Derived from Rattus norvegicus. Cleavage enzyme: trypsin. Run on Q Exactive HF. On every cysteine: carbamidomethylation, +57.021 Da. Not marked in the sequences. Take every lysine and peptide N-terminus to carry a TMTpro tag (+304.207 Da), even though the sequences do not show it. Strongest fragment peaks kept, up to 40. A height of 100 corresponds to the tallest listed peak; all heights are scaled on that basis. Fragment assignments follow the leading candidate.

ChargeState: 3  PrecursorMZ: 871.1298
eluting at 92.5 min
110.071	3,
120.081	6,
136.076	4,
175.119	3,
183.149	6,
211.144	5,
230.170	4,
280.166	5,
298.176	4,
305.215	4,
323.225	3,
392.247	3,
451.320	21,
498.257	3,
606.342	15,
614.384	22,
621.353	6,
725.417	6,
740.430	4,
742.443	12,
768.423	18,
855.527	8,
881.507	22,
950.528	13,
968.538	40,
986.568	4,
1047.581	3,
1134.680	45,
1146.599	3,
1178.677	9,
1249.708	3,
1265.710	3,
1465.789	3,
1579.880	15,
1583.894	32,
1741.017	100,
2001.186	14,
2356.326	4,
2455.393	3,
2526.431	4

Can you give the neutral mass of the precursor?
Take the m/z, subtract 1.00728, multiply what remains by 3, and you get 2610.368 Da.

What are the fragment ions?
m/z 451.320: y1 +K
m/z 614.384: y2 +Y
m/z 742.443: y3 +Q
m/z 855.527: y4 +L
m/z 986.568: y5 +M
m/z 1146.599: y6 +C
m/z 621.353: b4
m/z 768.423: b5 +F
m/z 881.507: b6 +I
m/z 968.538: b7 +S
m/z 1178.677: b9 +PL
m/z 1265.710: b10 +S
m/z 1465.789: b12 +AE
m/z 725.417: y3-NH3
m/z 950.528: b7-H2O
m/z 1047.581: b8-H2O
m/z 740.430: a5
m/z 183.149: internal PL-CO
m/z 211.144: internal PL
m/z 280.166: internal ISP-H2O
m/z 298.176: internal ISP
m/z 498.257: internal PLSAE
m/z 120.081: immonium F
m/z 136.076: immonium Y
m/z 305.215: whole tag

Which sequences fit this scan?
TASGFISPLSAECMLQYK - almost certain, 99%